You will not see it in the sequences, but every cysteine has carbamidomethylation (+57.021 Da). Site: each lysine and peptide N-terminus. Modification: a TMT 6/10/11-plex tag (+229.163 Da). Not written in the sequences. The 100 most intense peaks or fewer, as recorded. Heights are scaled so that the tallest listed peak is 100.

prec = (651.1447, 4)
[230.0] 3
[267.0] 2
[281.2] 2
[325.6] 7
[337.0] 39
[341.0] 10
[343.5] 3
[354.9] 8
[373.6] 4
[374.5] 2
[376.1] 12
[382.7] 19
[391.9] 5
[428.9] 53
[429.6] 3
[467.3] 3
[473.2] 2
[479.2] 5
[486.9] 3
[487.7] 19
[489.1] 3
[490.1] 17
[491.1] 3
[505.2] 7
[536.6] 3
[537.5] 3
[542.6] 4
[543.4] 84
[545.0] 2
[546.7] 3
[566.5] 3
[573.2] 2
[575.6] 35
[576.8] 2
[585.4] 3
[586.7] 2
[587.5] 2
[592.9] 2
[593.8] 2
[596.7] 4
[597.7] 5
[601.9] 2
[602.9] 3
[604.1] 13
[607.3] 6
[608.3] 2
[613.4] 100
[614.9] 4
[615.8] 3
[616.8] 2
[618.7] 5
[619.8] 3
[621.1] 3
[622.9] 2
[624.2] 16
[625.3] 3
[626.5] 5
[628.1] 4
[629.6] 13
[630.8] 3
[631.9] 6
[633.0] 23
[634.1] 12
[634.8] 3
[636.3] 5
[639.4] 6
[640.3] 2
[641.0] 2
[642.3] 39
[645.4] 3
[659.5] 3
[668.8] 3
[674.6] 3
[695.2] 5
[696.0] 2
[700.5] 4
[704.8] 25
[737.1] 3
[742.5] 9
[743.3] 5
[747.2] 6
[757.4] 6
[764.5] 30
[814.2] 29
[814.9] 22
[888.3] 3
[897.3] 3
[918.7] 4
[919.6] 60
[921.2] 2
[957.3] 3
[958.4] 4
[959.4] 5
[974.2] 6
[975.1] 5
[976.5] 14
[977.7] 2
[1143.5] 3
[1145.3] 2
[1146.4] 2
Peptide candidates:
1) KKNDLILDPINCNK: 0.99
Molecular formula: C104[13C]16H205N25[15N]4O31S; Calculated monoisotopic mass: 2600.5495 Da; Matched intensity: 46%; Backbone bonds with an ion: 6 of 13; Protein: Translation initiation factor eIF2B subunit gamma (GCD1, P09032); Organism: Saccharomyces cerevisiae; Neutral mass: 2600.550 Da; Order taken from the database: K1-D8
Labelled peaks:
| m/z | ion |
|---|---|
| 376.1 | y1 |
| 490.1 | y2 |
| 764.5 | y4 |
| 382.7 | y4++ |
| 487.7 | y6++ |
| 814.2 | b8++ |
| 543.4 | b8+++ |
| 575.6 | b9+++ |
| 919.6 | b10++ |
| 613.4 | b10+++ |
| 976.5 | b11++ |
| 704.8 | b12+++ |
| 491.1 | y2 M+1 |

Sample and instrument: Sample: Saccharomyces cerevisiae. Yeast proteome changes during the heat shock response were quantified with TMT 2-plex labelling to assess the precision of peptide-level quantitation using multinotch MS3. Each labelled mix combines two conditions, was fractionated by basic-pH reversed-phase chromatography, and was analysed as a series of fractions; three such experiments were run. Fragment m/z values are accurate only to about 0.5.